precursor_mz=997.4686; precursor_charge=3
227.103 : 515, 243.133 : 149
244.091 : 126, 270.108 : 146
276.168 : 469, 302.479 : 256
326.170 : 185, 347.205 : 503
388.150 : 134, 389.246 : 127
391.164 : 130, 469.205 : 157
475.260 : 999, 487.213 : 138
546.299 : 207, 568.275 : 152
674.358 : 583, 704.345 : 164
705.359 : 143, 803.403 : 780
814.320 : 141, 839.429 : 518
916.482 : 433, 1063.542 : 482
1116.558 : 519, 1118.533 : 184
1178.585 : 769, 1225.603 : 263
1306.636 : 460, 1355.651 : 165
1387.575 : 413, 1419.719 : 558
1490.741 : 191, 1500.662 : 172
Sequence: ADYM(ox)GM(ox)LGTVMNALALQDFLEQAGAATR [60%]; ADYM(ox)GMLGTVM(ox)NALALQDFLEQAGAATR [15%]; ADYMGM(ox)LGTVM(ox)NALALQDFLEQAGAATR [10%]; another sequence or form [15%]
Neutral mass: 2989.384 Da
Explained peaks under the best match: y2 (276.168), y3 (347.205), y5 (475.260), y6 (546.299), y7 (674.358), y8 (803.403), y9 (916.482), y10 (1063.542), y11 (1178.585), y12 (1306.636), y13 (1419.719), y14 (1490.741), b7 (814.320), b13 (1387.575), b14 (1500.662), internal LE (243.133), internal QD (244.091), internal QDF (391.164)

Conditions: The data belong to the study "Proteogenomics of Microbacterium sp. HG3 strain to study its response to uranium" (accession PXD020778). This sample is of Microbacterium sp. origin. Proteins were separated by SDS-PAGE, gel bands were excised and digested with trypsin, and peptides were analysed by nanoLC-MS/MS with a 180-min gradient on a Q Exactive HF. The sample: strain: HG3. Proteolysis: trypsin. The peptides were measured on Q Exactive HF.